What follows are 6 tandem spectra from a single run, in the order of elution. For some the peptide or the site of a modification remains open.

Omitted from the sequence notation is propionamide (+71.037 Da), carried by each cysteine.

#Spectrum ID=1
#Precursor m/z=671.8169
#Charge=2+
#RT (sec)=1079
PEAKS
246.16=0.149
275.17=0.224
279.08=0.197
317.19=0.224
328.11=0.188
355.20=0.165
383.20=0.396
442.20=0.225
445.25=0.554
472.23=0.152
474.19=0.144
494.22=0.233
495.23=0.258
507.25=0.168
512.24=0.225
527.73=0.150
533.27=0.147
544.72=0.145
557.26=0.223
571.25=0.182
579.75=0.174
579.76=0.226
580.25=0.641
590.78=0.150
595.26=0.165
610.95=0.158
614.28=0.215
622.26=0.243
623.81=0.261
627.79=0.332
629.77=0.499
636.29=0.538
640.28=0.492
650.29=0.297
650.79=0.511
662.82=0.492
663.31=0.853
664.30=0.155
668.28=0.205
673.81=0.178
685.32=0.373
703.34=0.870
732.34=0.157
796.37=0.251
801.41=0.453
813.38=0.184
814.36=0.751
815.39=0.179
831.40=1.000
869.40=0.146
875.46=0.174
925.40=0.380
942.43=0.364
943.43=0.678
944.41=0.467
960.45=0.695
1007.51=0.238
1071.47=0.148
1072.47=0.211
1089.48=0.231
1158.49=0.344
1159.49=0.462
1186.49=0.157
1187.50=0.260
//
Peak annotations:
246.16: y2
317.19: y3
445.25: y4
703.34: y6
831.40: y7
960.45: y8
1089.48: y9
1158.49: y10
579.76: y10++
636.29: y11++
383.20: b4
512.24: b5
640.28: b6
557.26: y5-NH3
685.32: y6-H2O
813.38: y7-H2O
814.36: y7-NH3
942.43: y8-H2O
1071.47: y9-H2O
1072.47: y9-NH3
571.25: y10-NH3++
627.79: y11-NH3++
494.22: b5-H2O
662.82: parent-H2O++
663.31: parent-NH3++
328.11: S(-18.01)EE internal
1159.49: y10 13C
Potential peptides: {"ALS(-18.01)EEQEEQAAR": "50%", "ALSEE(-18.01)QEEQAAR": "30%", "ALSE(-18.01)EQEEQAAR": "10%"}
Same sequence; the site is what is uncertain.

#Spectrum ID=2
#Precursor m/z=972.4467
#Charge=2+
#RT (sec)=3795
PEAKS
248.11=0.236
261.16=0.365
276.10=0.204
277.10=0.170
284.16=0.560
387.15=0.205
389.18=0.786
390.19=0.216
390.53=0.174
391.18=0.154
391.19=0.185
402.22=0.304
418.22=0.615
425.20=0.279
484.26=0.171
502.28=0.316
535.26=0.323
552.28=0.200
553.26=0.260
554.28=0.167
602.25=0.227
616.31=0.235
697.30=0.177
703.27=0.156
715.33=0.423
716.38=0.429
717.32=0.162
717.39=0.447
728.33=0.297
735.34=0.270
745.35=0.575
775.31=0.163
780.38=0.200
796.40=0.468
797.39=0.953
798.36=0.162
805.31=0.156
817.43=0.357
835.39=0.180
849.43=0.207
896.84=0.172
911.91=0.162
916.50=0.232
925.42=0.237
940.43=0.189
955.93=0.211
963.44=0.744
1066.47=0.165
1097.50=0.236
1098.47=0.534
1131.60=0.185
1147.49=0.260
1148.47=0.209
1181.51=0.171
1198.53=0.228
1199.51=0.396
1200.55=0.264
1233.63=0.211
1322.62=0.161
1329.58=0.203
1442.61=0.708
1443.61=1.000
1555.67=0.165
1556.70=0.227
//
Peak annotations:
425.20: y3
553.26: y4
797.39: y6
1098.47: y9
1199.51: y10
1442.61: y12
1555.67: y13
276.10: b2
389.18: b3
502.28: b4
616.31: b5
745.35: b6
1147.49: b10
1181.51: y10-H2O
484.26: b4-H2O
728.33: b6-NH3
963.44: parent-H2O++
1443.61: y12 13C
Potential peptides: {"TCLLNETGDEPFQYKN(+0.98)": "65%", "TCLLNETGDEPFQ(+0.98)YKN": "5%"}
Same sequence; the site is what is uncertain.

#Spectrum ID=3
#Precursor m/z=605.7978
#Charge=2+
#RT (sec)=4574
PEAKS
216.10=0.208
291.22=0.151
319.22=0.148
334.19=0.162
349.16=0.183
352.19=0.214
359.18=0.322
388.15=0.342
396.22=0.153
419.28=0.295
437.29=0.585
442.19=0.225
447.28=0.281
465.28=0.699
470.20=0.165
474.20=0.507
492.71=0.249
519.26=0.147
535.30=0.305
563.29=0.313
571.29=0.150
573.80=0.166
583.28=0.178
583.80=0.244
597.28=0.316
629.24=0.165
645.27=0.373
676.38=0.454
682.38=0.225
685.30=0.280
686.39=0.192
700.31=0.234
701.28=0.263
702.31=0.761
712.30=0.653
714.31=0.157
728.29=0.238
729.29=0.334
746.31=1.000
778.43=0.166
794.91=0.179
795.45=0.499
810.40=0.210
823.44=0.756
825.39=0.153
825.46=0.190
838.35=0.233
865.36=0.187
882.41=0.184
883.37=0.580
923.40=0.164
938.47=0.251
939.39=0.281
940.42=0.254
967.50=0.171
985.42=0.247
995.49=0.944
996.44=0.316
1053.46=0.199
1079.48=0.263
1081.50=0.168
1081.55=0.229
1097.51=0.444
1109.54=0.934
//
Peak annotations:
563.29: y4
676.38: y5
823.44: y6
995.49: y8
216.10: b2
388.15: b4
923.40: b8
597.28: parent-NH3++
Potential peptides: {"QSDGFICTIR": "90%"}

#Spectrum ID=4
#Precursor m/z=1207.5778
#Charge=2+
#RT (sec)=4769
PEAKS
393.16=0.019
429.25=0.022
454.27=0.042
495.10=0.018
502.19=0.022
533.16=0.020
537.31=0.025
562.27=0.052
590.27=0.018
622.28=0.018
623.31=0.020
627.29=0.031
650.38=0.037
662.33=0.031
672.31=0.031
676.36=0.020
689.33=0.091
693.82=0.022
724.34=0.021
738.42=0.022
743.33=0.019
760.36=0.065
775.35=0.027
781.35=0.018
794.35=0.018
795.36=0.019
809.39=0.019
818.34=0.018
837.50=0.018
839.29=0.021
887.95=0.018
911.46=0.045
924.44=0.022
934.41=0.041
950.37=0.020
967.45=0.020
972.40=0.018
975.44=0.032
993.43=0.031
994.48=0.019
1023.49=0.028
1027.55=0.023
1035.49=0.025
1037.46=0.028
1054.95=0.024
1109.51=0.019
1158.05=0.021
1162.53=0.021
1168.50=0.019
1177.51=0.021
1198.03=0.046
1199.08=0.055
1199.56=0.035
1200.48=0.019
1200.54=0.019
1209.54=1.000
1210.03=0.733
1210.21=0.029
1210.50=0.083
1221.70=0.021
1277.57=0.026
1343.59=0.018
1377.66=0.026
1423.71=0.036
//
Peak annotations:
650.38: y5
911.46: y7
1423.71: y12
994.48: y17++
689.33: b7
760.36: b8
934.41: b9
743.33: b8-NH3
Potential peptides: {"APSGNYVACGGLDNICSIYNLK": "90%"}

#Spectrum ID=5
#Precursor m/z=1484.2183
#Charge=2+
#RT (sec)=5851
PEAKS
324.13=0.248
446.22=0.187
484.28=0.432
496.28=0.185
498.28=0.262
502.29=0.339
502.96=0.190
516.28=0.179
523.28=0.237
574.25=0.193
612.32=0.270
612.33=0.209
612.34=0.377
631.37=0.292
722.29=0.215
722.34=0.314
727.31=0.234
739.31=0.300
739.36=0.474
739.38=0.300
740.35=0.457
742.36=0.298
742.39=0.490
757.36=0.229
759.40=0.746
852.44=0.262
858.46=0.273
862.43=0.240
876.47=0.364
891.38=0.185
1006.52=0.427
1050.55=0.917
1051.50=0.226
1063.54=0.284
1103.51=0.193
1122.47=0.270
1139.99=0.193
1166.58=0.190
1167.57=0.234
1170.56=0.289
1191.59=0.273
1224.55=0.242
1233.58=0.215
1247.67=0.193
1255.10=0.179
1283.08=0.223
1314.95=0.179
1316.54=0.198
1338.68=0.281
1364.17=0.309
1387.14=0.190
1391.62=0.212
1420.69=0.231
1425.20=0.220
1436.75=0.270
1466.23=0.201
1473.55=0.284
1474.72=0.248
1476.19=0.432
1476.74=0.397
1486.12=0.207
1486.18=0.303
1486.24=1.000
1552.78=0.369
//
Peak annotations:
496.28: y4
739.36: y6
852.44: y7
1050.55: y9
1233.58: y21++
502.29: b5
876.47: b8
1191.59: b11
1338.68: b12
1552.78: b14
722.34: y6-NH3
1224.55: y21-H2O++
484.28: b5-H2O
612.33: b6-H2O
759.40: b7-H2O
858.46: b8-H2O
1420.69: b13-NH3
Potential peptides: {"SSLTIQFVEGQ(+0.98)FVDSYDPTIENTFTK": "55%", "SSLTIQ(+0.98)FVEGQFVDSYDPTIENTFTK": "10%", "SSLTIQFVEGQFVDSYDPTIENTFTK picked at isotope +1": "5%"}

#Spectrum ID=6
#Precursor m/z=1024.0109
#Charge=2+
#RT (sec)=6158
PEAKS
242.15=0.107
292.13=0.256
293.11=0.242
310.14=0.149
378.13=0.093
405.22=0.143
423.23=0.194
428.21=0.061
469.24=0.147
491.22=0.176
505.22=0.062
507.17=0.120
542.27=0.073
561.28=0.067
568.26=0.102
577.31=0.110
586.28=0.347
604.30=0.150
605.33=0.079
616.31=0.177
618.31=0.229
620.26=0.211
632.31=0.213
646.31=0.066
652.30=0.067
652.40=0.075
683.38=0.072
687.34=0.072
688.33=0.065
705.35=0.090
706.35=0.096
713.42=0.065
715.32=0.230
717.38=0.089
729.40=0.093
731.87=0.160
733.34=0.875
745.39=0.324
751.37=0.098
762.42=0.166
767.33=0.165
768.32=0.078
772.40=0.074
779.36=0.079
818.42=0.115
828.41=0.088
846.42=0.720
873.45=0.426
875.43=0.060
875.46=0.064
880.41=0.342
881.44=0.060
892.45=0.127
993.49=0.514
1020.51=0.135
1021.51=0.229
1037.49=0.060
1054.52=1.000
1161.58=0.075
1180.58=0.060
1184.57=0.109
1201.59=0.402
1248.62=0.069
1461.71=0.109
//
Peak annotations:
310.14: y2
423.23: y3
1054.52: y9
1201.59: y10
586.28: b5
733.34: b6
846.42: b7
993.49: b8
1161.58: b10
1248.62: b11
1461.71: b13
293.11: y2-NH3
405.22: y3-H2O
1037.49: y9-NH3
1184.57: y10-NH3
568.26: b5-H2O
715.32: b6-H2O
828.41: b7-H2O
818.42: a7
242.15: LQ internal
378.13: DDF internal
469.24: PASNV internal
491.22: IDDF internal
632.31: PASNVY internal
Potential peptides: {"ELIDDFIFPASNVYLQY": "99%"}

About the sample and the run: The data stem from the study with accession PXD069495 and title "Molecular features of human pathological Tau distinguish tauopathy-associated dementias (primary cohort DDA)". In terms of species, the sample is from Homo sapiens. Experimental condition: material: cerebral cortex; clinical group: chronic traumatic encephalopathy; extract: sarkosyl-insoluble fraction. The protease here was trypsin. Note that the instrument was timsTOF Pro.